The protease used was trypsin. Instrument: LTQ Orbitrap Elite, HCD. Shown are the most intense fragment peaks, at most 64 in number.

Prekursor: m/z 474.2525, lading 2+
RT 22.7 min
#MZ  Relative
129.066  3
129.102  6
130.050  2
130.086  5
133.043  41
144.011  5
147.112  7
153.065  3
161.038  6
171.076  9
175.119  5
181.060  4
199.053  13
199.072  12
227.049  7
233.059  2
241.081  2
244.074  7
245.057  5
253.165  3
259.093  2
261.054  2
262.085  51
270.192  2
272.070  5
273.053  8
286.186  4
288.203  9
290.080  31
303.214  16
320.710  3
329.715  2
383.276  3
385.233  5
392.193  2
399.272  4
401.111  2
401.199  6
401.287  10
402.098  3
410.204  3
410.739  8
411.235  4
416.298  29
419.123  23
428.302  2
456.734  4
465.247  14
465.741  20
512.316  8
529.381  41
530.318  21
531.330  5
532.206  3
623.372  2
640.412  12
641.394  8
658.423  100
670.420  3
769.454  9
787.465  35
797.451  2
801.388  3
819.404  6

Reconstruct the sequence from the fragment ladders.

The precursor, m/z 474.2525 with charge state 2+, has neutral mass 946.490 Da.

The y series goes from the C-terminus, and its starting value is water plus a proton (19.018):
y1 147.112: +128.094 = K
y2 303.214: +156.102 = R
y3 416.298: +113.084 = L/I
y4 529.381: +113.083 = L/I
y5 658.423: +129.042 = E
y6 787.465: +129.042 = E
From the final y ion to the whole peptide (MH+): 160.03 = C(+57.02)

The b ions, taken from the N-terminus, build up from a proton (1.007):
b2 290.080: +289.073 = a gap that could be C(+57.02) + E
b3 419.123: +129.043 = E
b4 532.206: +113.083 = L/I
b6 801.388: +269.182 = a gap that could be L/I + R
The gap from the last b ion to the whole peptide (MH+, less water) is 128.10, which corresponds to K

Answer: the peptide is C[+57.0215]EEIIRK, with calculated mass 946.491 Da. Telling L from I takes more than these masses.

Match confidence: 99%
Labelled peaks:
  147.112 y1
  303.214 y2
  416.298 y3
  529.381 y4
  658.423 y5
  329.715 y5^2
  787.465 y6
  290.080 b2
  419.123 b3
  532.206 b4
  801.388 b6
  401.199 b6^2
  129.102 y1-H2O
  130.086 y1-NH3
  286.186 y2-NH3
  399.272 y3-NH3
  640.412 y5-H2O
  641.394 y5-NH3
  320.710 y5-H2O^2
  769.454 y6-H2O
  385.233 y6-H2O^2
  272.070 b2-H2O
  401.111 b3-H2O
  392.193 b6-H2O^2
  133.043 a1
  262.085 a2
  465.247 precursor-H2O^2
  465.741 precursor-NH3^2
  241.081 int(EE-H2O)
  259.093 int(EE)
  270.192 int(IR)
  383.276 int(IIR)
  512.316 int(EIIR)